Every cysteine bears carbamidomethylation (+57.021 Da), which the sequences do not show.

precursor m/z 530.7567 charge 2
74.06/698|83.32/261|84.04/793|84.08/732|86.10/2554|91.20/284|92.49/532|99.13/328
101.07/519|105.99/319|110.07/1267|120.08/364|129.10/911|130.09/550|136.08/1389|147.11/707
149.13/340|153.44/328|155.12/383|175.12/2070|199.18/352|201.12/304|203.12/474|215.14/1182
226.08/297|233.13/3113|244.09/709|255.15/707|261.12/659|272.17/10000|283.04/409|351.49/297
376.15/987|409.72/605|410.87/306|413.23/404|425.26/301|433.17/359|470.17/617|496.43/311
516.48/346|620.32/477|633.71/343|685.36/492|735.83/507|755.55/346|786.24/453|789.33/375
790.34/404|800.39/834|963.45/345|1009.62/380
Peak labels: 175.12 is y1, 272.17 is y2, 685.36 is y6, 800.39 is y7, 963.45 is y8, 261.12 is b2, 376.15 is b3, 433.17 is b4, 789.33 is b7, 255.15 is y2-17, 233.13 is a2, 244.09 is internal QD, 84.04 is imm. Q-17, 86.10 is imm. L/I, 101.07 is imm. Q, 136.08 is imm. Y
Interpretation: PYDGLQDPR (99%)
Modified residues: none | Elemental formula: C46H69N13O16 | Calculated mass: 1059.4985 Da | Precursor error: +0.3 ppm | Explained intensity: 60% | Bond coverage: 6 of 8 | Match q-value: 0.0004 | Stretches of unproven order: L5-D7

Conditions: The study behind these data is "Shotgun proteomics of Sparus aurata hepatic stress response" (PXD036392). Species sampled: Sparus aurata. The sample: material: liver; trial: overcrowding; time: 54 days. The digesting enzyme was trypsin. Measurements were performed with Q Exactive as the instrument.